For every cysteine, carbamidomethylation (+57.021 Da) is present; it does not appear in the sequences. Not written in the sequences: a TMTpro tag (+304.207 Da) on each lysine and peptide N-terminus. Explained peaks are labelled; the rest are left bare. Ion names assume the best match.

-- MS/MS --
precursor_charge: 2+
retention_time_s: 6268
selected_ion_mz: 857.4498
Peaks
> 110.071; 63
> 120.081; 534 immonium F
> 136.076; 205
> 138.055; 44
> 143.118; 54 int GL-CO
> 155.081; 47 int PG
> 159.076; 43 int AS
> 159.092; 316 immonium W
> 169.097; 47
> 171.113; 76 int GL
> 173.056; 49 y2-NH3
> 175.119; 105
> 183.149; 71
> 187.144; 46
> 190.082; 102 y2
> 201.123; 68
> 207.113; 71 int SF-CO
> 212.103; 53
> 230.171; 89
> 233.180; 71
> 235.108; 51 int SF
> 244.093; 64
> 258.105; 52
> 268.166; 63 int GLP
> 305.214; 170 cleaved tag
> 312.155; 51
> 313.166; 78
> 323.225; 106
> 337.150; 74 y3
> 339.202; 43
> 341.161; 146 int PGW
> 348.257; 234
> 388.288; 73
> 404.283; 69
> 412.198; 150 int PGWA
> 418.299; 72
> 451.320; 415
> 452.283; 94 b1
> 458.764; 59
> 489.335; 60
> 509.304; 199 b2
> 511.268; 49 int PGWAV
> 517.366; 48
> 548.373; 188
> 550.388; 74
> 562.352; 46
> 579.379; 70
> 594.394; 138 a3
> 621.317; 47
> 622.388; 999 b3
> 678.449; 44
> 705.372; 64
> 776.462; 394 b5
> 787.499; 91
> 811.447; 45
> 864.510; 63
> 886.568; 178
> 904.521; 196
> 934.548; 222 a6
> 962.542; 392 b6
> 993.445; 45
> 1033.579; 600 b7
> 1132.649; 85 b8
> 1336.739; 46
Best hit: FGLPGWAVASSFGN
Posterior probability: 99%
Runners-up: nothing close
Bond coverage: 9 of 13
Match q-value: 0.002
Observed mass: 1712.885 Da

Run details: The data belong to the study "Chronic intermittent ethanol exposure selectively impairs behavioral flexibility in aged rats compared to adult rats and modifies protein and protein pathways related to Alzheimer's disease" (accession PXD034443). organism=Rattus norvegicus. Recorded for this sample: material: hippocampus; time: aged (70 weeks old at start); tmt mix: ethanol gavage and water gavage rats; fraction: 21. The proteins had been digested by trypsin. Mass spectrometer: Q Exactive HF.